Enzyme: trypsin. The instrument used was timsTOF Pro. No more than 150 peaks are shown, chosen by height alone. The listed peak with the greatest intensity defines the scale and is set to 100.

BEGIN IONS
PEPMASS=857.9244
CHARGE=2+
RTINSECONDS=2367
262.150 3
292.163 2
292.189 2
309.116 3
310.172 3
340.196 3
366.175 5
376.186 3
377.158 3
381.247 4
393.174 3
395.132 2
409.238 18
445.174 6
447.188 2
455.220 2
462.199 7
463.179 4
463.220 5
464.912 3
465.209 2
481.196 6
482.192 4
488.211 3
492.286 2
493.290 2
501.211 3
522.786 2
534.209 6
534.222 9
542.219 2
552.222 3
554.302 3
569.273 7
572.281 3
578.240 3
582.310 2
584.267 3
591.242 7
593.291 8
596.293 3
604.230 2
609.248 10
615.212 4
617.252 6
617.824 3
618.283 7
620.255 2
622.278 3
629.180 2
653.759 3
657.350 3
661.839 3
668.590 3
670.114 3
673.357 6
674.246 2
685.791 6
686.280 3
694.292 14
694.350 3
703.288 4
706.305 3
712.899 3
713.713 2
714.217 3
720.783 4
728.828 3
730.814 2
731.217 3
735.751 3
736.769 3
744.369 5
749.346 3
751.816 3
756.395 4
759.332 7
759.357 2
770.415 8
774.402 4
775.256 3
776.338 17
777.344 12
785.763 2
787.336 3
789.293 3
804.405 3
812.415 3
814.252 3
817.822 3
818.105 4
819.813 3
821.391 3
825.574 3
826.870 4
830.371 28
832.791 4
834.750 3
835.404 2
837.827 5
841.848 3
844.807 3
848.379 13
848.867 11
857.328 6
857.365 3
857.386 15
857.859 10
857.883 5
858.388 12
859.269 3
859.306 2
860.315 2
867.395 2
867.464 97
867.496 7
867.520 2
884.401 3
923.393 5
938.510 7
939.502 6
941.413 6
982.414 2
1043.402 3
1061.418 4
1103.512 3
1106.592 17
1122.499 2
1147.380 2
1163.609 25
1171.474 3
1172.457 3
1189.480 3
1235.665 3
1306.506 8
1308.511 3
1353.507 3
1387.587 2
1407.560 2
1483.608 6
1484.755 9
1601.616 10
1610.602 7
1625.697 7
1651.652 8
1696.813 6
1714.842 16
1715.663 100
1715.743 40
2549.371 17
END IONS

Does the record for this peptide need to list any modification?
Nope.

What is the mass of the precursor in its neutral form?
Taking the proton mass 1.00728 off the m/z and then multiplying by 2 gives 1713.834 Da.

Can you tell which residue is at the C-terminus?
R (arginine).

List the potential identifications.
1. ETYSAGPAAPPPISGGSR (firm)

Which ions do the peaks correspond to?
y9 867.464, b9-H2O 830.371, y13 1163.609, y12 1106.592, precursor 1714.842, b9 848.379, b6 609.248, b5-H2O 534.222, y16 1484.755, y8 770.415, b8-H2O 759.332, y10 938.510, b6-H2O 591.242, b4 481.196, y7 673.357, y5 463.220, b4-H2O 463.179, b5 552.222, y14++ 617.824, y2 262.150, y4 376.186, b7 706.305, internal-PPP 292.163, y13++ 582.310